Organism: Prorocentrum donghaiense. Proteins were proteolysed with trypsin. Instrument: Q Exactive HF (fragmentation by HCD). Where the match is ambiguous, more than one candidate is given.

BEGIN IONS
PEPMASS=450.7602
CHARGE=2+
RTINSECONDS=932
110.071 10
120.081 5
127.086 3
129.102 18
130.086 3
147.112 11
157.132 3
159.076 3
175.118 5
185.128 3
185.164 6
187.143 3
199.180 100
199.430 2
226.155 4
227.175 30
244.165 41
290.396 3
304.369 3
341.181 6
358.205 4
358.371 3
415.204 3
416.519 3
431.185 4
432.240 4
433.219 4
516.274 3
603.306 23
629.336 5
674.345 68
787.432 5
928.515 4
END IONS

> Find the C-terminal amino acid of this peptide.
K, that is, lysine.

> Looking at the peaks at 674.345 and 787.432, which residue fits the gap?
The residue mass of leucine or isoleucine (L/I) is 113.084, which matches the gap of 113.087.

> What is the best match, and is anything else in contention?
LLASSANPK (near certain)

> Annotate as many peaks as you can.
147.112 = y1 +K | 244.165 = y2 +P | 358.205 = y3 +N | 516.274 = y5 +SA | 603.306 = y6 +S | 674.345 = y7 +A | 787.432 = y8 +L | 227.175 = b2 +LL | 129.102 = y1-H2O | 130.086 = y1-NH3 | 226.155 = y2-H2O | 341.181 = y3-NH3 | 199.180 = a2 | 157.132 = int. LA-CO | 159.076 = int. AS | 185.128 = int. LA

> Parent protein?
Uncharacterized protein (PCOR1329_LOCUS9719, A0ABN9QET7, Prorocentrum cordatum), residues 647 to 655.

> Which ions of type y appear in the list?
y1, y2, y3, y5, y6, y7 and y8.